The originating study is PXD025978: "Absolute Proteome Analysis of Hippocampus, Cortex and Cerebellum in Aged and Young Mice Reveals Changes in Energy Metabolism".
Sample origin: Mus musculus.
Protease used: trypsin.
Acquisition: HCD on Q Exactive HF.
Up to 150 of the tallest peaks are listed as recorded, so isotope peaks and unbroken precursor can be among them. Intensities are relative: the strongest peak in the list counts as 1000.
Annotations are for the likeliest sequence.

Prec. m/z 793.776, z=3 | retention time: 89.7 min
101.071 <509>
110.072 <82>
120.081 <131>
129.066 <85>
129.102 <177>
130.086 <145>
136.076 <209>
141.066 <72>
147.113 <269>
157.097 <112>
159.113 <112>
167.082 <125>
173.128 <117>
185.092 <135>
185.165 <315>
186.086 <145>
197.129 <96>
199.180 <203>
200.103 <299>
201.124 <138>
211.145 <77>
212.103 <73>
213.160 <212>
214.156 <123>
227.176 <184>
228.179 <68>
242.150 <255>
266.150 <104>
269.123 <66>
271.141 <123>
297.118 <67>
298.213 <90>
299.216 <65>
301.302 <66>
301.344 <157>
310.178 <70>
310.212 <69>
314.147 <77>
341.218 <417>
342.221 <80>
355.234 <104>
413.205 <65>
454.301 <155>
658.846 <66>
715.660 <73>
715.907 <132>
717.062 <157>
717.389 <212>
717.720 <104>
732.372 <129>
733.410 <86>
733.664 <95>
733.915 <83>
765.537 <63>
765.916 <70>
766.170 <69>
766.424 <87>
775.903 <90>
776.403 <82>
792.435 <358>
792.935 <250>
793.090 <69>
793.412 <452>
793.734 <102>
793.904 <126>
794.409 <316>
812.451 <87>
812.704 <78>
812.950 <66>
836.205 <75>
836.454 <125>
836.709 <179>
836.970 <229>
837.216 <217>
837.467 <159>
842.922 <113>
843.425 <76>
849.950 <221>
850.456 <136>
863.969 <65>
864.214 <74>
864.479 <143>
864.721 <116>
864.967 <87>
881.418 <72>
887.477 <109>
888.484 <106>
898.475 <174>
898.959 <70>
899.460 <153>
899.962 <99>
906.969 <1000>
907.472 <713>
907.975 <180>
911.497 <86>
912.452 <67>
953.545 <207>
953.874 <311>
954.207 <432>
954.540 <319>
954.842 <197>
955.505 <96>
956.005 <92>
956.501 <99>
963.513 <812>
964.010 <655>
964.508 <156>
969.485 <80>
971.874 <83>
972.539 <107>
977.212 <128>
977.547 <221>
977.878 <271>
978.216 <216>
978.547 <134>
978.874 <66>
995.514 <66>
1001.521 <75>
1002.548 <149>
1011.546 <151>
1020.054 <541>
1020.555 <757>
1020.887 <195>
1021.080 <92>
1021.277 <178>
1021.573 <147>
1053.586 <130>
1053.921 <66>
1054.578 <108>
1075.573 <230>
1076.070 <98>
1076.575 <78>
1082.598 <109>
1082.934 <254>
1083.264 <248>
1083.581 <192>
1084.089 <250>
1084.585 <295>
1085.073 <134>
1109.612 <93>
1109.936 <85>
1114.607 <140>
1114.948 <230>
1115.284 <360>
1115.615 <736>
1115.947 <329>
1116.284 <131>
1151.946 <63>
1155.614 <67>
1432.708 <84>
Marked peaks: y16++ (906.969); y17++ (963.513); y18++ M+1 (1020.555); y16++ M+1 (907.472); y17++ M+1 (964.010); y18++ (1020.054); imm Q (101.071); b3+ (341.218); a2+ (185.165); y1+ (147.113); y19-NH3++ (1075.573); y15++ (849.950); b2+ (213.160); imm Y (136.076); y16++ M+2 (907.975); y1-H2O+ (129.102); y17++ M+2 (964.508); b4+ (454.301); b9+ (1011.546); y1-NH3+ (130.086); y15++ M+1 (850.456); imm F (120.081); int. LQL (355.234); y19-NH3++ M+1 (1076.070); b3+ M+1 (342.221); y19-NH3++ M+2 (1076.575)
Matches:
* VLQLINDNTATALSYGVFRRK - 0.90
Modifications: none | Calculated monoisotopic mass: 2378.3070 Da | Bonds covered: 7 of 20 | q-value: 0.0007 | From protein: Hypoxia up-regulated protein 1 (Hyou1, Q9JKR6) | Location: 199-219 | Taxon: Mus musculus | Precursor neutral mass: 2378.306 Da | Order taken from the database: V1-L2, D7-T9, A10-R20